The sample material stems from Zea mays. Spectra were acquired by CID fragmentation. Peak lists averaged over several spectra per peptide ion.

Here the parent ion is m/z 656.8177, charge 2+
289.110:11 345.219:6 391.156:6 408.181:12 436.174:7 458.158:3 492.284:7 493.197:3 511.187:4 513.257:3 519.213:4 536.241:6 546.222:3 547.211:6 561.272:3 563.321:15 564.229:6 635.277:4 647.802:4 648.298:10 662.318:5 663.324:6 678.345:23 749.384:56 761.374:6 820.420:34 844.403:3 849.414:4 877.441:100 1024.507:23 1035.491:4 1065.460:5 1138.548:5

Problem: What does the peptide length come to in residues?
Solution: Residues: 13.

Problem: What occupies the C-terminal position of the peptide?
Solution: Arginine (R).

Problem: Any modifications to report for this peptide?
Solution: Negative.

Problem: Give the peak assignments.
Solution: 289.110 [b3]; 345.219 [y3]; 391.156 [int. DAFG]; 408.181 [a4]; 436.174 [b4]; 492.284 [y4]; 493.197 [b5]; 536.241 [a6]; 546.222 [b6-18]; 547.211 [b6-17]; 561.272 [y11-17(2+)]; 563.321 [y5]; 564.229 [b6]; 635.277 [b7]; 647.802 [parent-18(2+)]; 648.298 [parent-17(2+)]; 678.345 [y6]; 749.384 [y7]; 820.420 [y8]; 877.441 [y9]; 1024.507 [y10]; 1138.548 [y11]

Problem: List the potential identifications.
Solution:
* SSNFGAADAFGIR (firm)

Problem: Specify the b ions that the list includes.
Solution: b3, b4, b5, b6 and b7.

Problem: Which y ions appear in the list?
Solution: y3, y4, y5, y6, y7, y8, y9, y10 and y11.